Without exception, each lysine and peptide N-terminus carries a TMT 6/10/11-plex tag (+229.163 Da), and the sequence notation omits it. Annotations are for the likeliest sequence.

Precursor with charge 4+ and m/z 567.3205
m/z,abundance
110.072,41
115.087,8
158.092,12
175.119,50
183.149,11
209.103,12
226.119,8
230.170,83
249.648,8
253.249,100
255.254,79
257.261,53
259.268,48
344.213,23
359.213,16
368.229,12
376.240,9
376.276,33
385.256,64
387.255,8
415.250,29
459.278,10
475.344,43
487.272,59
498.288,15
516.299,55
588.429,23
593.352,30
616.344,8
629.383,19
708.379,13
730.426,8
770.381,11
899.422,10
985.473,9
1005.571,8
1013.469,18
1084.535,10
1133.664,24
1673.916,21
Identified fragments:
230.170  whole tag
385.256  y3
516.299  b3
175.119  y1
110.072  immonium H
593.352  y5
415.250  b2
344.213  b1
1673.916  b11
629.383  b4
498.288  b3-18
708.379  y6
158.092  y1-17
368.229  y3-17
730.426  b5
387.255  a2
Leading candidate: NATLTNEKEVDAHPIR 99%
Monoisotopic mass: 2265.2483 Da; Mass error: +2.0 ppm; Intensity explained: 44%; Backbone bonds with an ion: 9 of 15; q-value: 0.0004; Observed mass: 2265.253 Da

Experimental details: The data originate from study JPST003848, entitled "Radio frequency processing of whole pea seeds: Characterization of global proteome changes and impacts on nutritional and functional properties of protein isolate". The sample analysed here came from Lathyrus oleraceus subsp. oleraceus. Recorded for this sample: material: seed protein isolate. The peptides result from digestion with trypsin. Acquisition was done on Q Exactive.